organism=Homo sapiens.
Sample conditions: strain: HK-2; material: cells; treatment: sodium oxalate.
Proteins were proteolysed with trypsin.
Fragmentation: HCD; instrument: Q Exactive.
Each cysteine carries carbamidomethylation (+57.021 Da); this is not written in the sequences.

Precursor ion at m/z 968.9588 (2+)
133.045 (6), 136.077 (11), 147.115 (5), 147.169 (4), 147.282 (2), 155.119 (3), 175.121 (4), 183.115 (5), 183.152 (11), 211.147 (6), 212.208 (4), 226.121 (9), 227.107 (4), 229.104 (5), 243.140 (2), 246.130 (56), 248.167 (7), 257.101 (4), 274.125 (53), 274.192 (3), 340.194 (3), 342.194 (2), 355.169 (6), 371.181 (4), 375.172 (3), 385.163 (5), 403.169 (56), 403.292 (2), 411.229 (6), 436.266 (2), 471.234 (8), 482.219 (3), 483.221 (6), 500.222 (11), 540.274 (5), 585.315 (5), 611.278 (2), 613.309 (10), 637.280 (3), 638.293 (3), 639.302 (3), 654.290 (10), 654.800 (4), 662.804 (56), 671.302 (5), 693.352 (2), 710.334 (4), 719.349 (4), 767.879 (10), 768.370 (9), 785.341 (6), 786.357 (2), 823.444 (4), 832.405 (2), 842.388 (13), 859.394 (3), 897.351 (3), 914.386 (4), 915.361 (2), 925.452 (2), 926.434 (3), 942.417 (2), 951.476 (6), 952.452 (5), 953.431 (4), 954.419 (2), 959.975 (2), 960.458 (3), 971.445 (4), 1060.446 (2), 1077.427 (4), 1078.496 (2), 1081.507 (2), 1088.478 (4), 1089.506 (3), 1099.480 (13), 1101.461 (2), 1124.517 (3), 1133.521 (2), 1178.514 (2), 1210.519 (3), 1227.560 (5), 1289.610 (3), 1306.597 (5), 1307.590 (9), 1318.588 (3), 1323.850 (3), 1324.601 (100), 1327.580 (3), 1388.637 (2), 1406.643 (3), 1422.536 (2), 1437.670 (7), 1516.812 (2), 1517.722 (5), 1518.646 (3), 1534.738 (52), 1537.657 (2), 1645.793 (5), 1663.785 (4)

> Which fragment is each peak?
147.115,y1+
248.167,y2+
411.229,y3+
540.274,y4+
842.388,y7+
1099.480,y9+
1227.560,y10+
1324.601,y11+
662.804,y11++
1437.670,y12+
719.349,y12++
1534.738,y13+
767.879,y13++
1663.785,y14+
832.405,y14++
274.125,b2+
403.169,b3+
500.222,b4+
613.309,b5+
654.290,y5-NH3+
1210.519,y10-NH3+
1306.597,y11-H2O+
1307.590,y11-NH3+
710.334,y12-H2O++
1517.722,y13-NH3+
1645.793,y14-H2O+
385.163,b3-H2O+
482.219,b4-H2O+
1078.496,b9-NH3+
133.045,a1+
246.130,a2+
375.172,a3+
585.315,a5+
183.152,int. PL-CO
211.147,int. PL
226.121,int. PQ
227.107,int. EP
340.194,int. LEP
136.077,Y immonium

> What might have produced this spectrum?
CLEPLPQEQGNMEYTK
ID confidence: 0.99

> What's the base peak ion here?
What appears at m/z 1324.601 is y11+, namely the last 11 residues (PQEQGNMEYTK), charge 1+.

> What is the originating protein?
HEAT repeat-containing protein 1 (HEATR1, Q9H583), residues 1237 to 1252.